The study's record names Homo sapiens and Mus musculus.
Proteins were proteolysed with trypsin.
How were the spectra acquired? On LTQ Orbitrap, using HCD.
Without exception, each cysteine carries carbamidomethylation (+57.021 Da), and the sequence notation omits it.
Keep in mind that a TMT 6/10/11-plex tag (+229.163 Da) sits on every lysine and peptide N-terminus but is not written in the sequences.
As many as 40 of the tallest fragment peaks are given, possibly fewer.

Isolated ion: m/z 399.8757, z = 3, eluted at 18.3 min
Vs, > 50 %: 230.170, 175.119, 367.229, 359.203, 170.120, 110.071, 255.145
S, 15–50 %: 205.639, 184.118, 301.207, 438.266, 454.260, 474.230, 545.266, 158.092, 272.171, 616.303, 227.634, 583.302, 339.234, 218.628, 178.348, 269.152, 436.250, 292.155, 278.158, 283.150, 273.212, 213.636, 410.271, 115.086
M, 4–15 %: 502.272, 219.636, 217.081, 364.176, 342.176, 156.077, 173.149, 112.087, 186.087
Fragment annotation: 175.119 y1; 502.272 y5; 301.207 b1; 438.266 b2; 219.636 b2++; 158.092 y1-NH3; 273.212 a1; 410.271 a2; 110.071 immonium H; 112.087 immonium R-NH3; 230.170 cleaved tag
Ranking:
  AHEEANAAR (0.95)
Formula: C46[13C]4H81N16[15N]O17 | Theoretical neutral mass: 1196.6101 Da | Mass error: -4.0 ppm | Share of listed intensity explained: 32% | Observed mass: 1196.605 Da | Order taken from the database: A5-A8
Probably mixed in: HSEAADSPR (3+, m/z 400.20): 272.171 y2; 359.203 y3; 454.260 b2; 474.230 y4; 545.266 y5; 583.302 b3; 616.303 y6